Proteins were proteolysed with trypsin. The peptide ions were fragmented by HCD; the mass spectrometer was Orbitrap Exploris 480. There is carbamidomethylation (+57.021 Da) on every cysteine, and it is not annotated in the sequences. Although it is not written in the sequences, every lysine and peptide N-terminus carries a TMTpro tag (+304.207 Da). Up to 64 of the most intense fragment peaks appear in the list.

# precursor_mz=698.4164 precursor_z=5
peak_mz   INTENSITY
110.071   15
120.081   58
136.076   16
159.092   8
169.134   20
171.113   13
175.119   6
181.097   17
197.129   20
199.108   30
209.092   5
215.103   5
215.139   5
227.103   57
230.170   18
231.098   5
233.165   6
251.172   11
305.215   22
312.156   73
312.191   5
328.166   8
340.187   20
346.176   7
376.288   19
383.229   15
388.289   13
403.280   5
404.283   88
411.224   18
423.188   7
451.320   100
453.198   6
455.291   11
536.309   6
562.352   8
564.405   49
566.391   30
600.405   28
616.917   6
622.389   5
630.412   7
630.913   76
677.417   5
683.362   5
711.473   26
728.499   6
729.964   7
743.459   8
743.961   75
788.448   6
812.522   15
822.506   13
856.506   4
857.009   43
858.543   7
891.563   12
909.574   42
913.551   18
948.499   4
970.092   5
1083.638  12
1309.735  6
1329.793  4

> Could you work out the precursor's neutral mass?
First m/z − 1.00728, then × 5: 3487.046 Da.

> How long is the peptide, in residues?
Number of residues: 23.

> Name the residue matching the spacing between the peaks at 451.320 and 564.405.
The match is leucine or isoleucine (L/I): gap 113.085, residue mass 113.084.

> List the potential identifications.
{"VPVVKEPEPEIITEPVDVPTFLK": 0.99}

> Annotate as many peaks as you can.
mz,ion
120.08,F immonium
169.13,internal-PV-CO
171.11,internal-PT-CO
181.10,internal-PT-H2O
197.13,internal-PV
199.11,internal-PT
209.09,internal-EP-H2O
215.10,internal-VD
215.14,internal-IT
227.10,internal-EP
231.10,internal-TE
305.22,cleaved tag
312.16,internal-PVD
328.17,internal-PTF-H2O
340.19,internal-PEI
346.18,internal-PTF
376.29,a1
404.28,b1
411.22,internal-PVDV
451.32,y1
453.20,internal-EPEP
455.29,y5(2+)
562.35,internal-KE
564.41,y2
566.39,b5(2+)
600.41,b3
630.91,b6(2+)
683.36,internal-PEIITE
711.47,y3
728.50,internal-PVVK
743.96,b8(2+)
788.45,internal-KEPE
812.52,y4
857.01,b10(2+)
891.56,y5-H2O
909.57,y5
913.55,b11(2+)
970.09,b12(2+)

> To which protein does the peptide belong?
Ankyrin repeat domain-containing protein 1 (ANKRD1, Q15327), residues 104 to 126.

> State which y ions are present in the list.
y1, y2, y3, y4 and y5.